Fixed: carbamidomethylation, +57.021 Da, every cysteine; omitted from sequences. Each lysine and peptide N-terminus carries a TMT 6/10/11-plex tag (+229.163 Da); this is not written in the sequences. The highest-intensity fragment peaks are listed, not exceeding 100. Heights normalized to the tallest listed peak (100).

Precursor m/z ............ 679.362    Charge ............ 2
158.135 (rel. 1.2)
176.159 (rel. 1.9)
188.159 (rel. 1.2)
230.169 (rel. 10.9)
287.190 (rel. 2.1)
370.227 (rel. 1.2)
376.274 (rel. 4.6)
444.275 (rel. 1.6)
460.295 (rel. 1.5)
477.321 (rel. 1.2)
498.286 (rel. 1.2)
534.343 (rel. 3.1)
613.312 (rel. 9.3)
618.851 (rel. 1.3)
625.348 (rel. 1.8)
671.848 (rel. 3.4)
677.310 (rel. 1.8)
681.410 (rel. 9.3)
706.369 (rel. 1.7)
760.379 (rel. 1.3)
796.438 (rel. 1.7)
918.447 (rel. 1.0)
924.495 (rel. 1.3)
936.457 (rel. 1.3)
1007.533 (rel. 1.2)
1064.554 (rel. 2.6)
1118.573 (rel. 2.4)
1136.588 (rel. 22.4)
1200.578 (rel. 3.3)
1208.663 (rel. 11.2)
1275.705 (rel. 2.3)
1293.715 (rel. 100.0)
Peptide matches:
- GM[Oxidation]QDFGTK - 90%
Mods: oxidation on M2
Chemical formula: C53[13C]8H98N12[15N]2O18S
Backbone bonds with an ion: 7 of 7
Protein's organism: Nematostella vectensis
Neutral mass: 1356.709 Da
Fragment assignments: 376.274 -> y1, 477.321 -> y2, 534.343 -> y3, 681.410 -> y4, 796.438 -> y5, 924.495 -> y6, 287.190 -> b1, 677.310 -> b4, 460.295 -> y2-NH3, 1007.533 -> y7-CH4SO, 370.227 -> b2-CH4SO, 498.286 -> b3-CH4SO, 613.312 -> b4-CH4SO, 760.379 -> b5-CH4SO, 918.447 -> b7-CH4SO, 230.169 -> tag ion

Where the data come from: The sample originates from Nematostella vectensis. Sample details: material: decellularized mesoglea (extracellular matrix). Protein digestion was performed with trypsin. The instrument used was Q Exactive.